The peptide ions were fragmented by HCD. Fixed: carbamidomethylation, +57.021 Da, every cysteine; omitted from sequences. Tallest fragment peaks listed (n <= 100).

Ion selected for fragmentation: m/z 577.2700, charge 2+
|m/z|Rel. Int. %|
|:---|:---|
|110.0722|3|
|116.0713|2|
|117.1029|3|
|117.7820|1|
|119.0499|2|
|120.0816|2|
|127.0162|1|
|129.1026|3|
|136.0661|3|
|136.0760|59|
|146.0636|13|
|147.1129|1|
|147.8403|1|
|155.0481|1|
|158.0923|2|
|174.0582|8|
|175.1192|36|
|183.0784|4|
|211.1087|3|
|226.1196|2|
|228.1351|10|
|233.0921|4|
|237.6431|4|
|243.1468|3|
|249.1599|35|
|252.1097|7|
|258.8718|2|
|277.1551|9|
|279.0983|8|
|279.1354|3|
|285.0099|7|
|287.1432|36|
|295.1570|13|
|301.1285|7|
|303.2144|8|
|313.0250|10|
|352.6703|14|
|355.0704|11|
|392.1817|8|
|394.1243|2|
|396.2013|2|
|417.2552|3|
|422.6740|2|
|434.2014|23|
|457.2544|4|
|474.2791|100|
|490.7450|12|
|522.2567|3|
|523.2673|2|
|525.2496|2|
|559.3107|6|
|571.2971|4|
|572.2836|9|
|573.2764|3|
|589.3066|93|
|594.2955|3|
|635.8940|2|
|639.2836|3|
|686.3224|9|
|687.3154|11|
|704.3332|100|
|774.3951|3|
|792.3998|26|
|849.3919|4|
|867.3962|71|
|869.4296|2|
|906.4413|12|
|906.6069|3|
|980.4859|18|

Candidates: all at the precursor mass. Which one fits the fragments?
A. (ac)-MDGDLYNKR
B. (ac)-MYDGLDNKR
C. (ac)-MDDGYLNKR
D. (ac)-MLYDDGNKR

Answer: D, (ac)-MLYDDGNKR. Compare the matched b and y ions: 6 for A, 6 for B, 6 for C and 15 for D.

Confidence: 0.99
Peaks accounted for:
* 474.2791 = y4
* 704.3332 = y6
* 589.3066 = y5
* 867.3962 = y7
* 136.0760 = imm. Y
* 287.1432 = b2
* 175.1192 = y1
* 249.1599 = int(LY-CO)
* 434.2014 = y7++
* 980.4859 = y8
* 352.6703 = y6++
* 146.0636 = a1
* 295.1570 = y5++
* 490.7450 = y8++
* 572.2836 = y5-NH3
* 686.3224 = y6-H2O
* 277.1551 = int(LY)
* 392.1817 = int(LYD)
* 303.2144 = y2
* 279.0983 = int(YD)
* 174.0582 = b1
* 237.6431 = y4++
* 571.2971 = y5-H2O
* 457.2544 = y4-NH3
* 849.3919 = y7-H2O
* 417.2552 = y3
* 243.1468 = int(NK)
* 394.1243 = int(YDD)
* 158.0923 = y1-NH3